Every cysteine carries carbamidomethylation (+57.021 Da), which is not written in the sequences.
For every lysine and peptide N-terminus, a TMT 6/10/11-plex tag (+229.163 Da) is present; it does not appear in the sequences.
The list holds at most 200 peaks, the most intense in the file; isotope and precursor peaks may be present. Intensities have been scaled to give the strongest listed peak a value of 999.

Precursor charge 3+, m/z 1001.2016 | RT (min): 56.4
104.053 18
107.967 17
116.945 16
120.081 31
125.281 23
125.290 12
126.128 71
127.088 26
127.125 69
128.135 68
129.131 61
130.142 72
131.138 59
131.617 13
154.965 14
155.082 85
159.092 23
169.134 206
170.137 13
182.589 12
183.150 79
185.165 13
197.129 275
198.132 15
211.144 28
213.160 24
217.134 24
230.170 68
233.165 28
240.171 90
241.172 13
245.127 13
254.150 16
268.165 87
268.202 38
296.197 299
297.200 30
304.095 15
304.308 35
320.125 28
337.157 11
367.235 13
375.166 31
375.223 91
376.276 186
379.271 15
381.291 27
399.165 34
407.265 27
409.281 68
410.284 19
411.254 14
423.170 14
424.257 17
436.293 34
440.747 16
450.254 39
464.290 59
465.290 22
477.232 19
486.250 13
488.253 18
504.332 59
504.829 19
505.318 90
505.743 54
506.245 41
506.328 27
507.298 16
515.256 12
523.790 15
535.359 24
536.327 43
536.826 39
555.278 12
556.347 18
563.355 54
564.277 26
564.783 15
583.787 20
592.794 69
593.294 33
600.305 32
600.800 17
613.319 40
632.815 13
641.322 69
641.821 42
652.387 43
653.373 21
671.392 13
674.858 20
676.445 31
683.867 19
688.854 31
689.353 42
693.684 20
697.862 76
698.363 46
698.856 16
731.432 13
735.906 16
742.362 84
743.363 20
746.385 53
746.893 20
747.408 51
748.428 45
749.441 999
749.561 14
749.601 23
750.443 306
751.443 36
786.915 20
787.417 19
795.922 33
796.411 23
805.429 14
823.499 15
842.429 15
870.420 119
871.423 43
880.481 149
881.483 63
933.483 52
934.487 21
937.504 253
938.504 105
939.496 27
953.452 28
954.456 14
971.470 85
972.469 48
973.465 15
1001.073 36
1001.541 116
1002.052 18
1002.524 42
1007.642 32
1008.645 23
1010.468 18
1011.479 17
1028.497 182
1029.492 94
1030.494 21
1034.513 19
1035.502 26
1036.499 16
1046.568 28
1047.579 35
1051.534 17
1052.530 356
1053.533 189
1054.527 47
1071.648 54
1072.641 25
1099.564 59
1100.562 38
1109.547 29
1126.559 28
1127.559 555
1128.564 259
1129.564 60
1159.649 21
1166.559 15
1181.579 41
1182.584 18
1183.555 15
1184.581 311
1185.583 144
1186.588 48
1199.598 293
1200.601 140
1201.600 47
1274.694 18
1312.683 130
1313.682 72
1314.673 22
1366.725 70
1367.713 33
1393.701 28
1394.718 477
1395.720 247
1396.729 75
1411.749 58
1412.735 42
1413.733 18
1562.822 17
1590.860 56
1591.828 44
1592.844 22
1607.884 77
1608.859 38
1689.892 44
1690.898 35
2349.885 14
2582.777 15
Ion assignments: y_1 +K = 376.276 | y_2 +E = 505.318 | y_3 +F = 652.387 | y_4 +P = 749.441 | y_4^2 = 375.223 | y_5 +M = 880.481 | y_5^2 = 440.747 | y_6 +G = 937.504 | y_7 +N[Deamidated] = 1052.530 | y_8 +F = 1199.598 | y_8^2 = 600.305 | y_9 +L = 1312.683 | y_10 +V = 1411.749 | y_12 +PV = 1607.884 | b_2 +GY = 450.254 | b_3 +Y = 613.319 | b_4 +E = 742.362 | b_5 +Q = 870.420 | b_6 +T = 971.470 | b_7 +G = 1028.497 | b_8 +V = 1127.559 | b_9 +G = 1184.581 | b_11 +PL = 1394.718 | b_14 +PVV = 1689.892 | y_4-18 = 731.432 | y_7-18 = 1034.513 | y_7-17 = 1035.502 | y_8-18 = 1181.579 | y_10-17^2 = 697.862 | y_12-17^2 = 795.922 | b_6-18 = 953.452 | b_8-18 = 1109.547 | b_9-18 = 1166.559 | a_5 = 842.429 | a_8 = 1099.564 | a_11 = 1366.725 | GP-28 internal = 127.088 | GP internal = 155.082 | PV-28 internal = 169.134 | PL-28 internal = 183.150 | VL-28 internal = 185.165 | PV internal = 197.129 | PL internal = 211.144 | VL internal = 213.160 | PF-28 internal = 217.134 | PF internal = 245.127 | VGP internal = 254.150 | GPL internal = 268.165 | PVV internal = 296.197 | N[Deamidated]GM internal = 304.095 | FN[Deamidated]G internal = 320.125 | VGPL internal = 367.235 | PLPV internal = 407.265 | LPVV internal = 409.281 | PVVLF internal = 556.347 | imm. M = 104.053 | imm. F = 120.081 | intact tag = 230.170 | reporter = 126.128 | reporter = 127.125 | reporter = 128.135 | reporter = 129.131 | reporter = 130.142 | reporter = 131.138 | PV-28 internal iso1 = 170.137 | PV internal iso1 = 198.132 | PVV internal iso1 = 297.200 | LPVV internal iso1 = 410.284 | y_10-17^2 iso1 = 698.363 | b_4 iso1 = 743.363 | y_4 iso1 = 750.443 | y_4 iso2 = 751.443 | b_5 iso1 = 871.423 | y_5 iso1 = 881.483 | y_6 iso1 = 938.504 | b_6-18 iso1 = 954.456 | b_6 iso1 = 972.469 | b_6 iso2 = 973.465 | b_7 iso1 = 1029.492 | b_7 iso2 = 1030.494 | y_7-17 iso1 = 1036.499 | y_7 iso1 = 1053.533 | y_7 iso2 = 1054.527 | a_8 iso1 = 1100.562 | b_8 iso1 = 1128.564 | b_8 iso2 = 1129.564 | y_8-18 iso1 = 1182.584 | b_9 iso1 = 1185.583 | b_9 iso2 = 1186.588 | y_8 iso1 = 1200.601 | y_8 iso2 = 1201.600 | y_9 iso1 = 1313.682 | b_11 iso1 = 1395.720 | b_11 iso2 = 1396.729 | b_14 iso1 = 1690.898
Hits:
- GYYEQTGVGPLPVVLFN[Deamidated]GMPFEK - 99%
Elemental formula: C136[13C]8H215N27[15N]2O38S
Order taken from the database: G1-Y2, P10-L11, P12-V13

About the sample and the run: Sample species: Rattus norvegicus. Sample details: material: adenohypophysis; multiplexed conditions: negative control and GnRH (gonadorelin) treated. The protease used was trypsin. Peptides were fragmented with HCD and the spectra were recorded on Q Exactive HF.